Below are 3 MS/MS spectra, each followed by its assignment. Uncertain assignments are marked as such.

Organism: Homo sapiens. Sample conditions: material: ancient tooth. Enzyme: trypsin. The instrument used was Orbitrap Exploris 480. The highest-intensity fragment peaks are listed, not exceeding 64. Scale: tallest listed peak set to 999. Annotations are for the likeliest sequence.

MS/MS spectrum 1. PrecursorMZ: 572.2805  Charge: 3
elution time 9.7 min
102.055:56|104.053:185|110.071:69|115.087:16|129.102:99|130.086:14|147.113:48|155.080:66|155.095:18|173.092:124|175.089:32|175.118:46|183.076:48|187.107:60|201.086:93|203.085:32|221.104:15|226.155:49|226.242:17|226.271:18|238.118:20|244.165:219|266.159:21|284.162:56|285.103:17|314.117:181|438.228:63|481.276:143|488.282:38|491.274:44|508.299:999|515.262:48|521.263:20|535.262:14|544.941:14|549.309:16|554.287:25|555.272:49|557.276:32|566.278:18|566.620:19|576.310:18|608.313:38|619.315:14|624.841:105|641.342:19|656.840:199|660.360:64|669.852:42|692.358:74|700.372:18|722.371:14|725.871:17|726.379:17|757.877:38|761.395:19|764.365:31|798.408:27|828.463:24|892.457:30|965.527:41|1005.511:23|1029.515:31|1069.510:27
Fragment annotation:
102.055  a1
104.053  imm M
110.071  imm H
129.102  y1-H2O
130.086  y1-NH3
147.113  y1
173.092  a2
175.089  internal AM-CO
183.076  b2-H2O
201.086  b2
203.085  internal AM
226.155  y2-H2O
244.165  y2
266.159  internal HK
284.162  internal PK(+58.01)
314.117  b3-H2O
488.282  y4
515.262  y8 2+
566.278  p-H2O 3+
576.310  y9-CH4SO 2+
608.313  y9 2+
624.841  y10-CH4SO 2+
656.840  y10 2+
660.360  y11-CH4SO 2+
692.358  y11 2+
757.877  y12 2+
764.365  y6
828.463  y7-CH4SO
892.457  y7
1029.515  y8
ID: EAMAPK(+58.01)HKEM(+15.99)PFPK
ID confidence: 75%
Also possible: something else (prob. 25%)

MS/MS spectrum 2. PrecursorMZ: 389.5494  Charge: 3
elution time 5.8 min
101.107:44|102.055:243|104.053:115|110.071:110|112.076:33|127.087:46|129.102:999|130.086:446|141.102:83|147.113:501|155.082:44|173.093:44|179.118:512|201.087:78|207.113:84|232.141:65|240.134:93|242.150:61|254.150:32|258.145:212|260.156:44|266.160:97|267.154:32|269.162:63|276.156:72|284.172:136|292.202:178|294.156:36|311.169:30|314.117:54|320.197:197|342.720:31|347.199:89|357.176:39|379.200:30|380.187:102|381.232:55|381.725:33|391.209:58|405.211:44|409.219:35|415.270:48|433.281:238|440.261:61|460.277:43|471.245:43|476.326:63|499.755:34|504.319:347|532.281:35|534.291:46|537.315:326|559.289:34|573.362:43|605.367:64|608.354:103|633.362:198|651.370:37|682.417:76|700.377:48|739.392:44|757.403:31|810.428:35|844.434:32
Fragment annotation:
101.107  imm K
102.055  imm E
104.053  imm M
110.071  imm H
129.102  y1-H2O
130.086  y1-NH3
147.113  y1
266.160  y2-H2O
269.162  y4 2+
284.172  y2
391.209  internal PK(+27.99)H
440.261  y3
534.291  y9 2+
537.315  y4
559.289  b5
608.354  y5
739.392  y6
810.428  y7
ID: VKEAMAPK(+27.99)HK
ID confidence: 90%
Stretches of unproven order: K2-E3

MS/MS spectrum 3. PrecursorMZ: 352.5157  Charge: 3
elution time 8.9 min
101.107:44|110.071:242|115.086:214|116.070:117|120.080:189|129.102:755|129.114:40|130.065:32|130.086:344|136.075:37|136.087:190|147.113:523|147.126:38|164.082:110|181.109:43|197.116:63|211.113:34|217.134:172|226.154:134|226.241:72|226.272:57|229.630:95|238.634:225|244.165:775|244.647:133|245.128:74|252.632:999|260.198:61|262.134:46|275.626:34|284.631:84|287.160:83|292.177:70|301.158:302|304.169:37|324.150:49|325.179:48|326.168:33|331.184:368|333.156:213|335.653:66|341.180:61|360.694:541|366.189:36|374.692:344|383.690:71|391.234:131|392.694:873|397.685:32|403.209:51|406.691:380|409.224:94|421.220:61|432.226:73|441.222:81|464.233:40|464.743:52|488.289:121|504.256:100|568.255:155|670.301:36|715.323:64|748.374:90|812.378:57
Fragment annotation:
101.107  imm K
110.071  imm H
120.080  imm F
129.102  y1-H2O
130.086  y1-NH3
136.087  a1
147.113  y1
164.082  b1
211.113  b3 2+
226.154  y2-H2O
244.165  y2
244.647  y4 2+
275.626  b4-H2O 2+
284.631  b4 2+
292.177  b2
324.150  b5-H2O 2+
331.184  p-CH4SO 3+
333.156  b5 2+
391.234  y3
397.685  b6-H2O 2+
403.209  b3-H2O
406.691  b6 2+
421.220  b3
488.289  y4
504.256  b4-CH4SO
568.255  b4
748.374  b6-CH4SO
812.378  b6
ID: (+26.02)-HKEM(+15.99)PFPK
ID confidence: 90%
Stretches of unproven order: none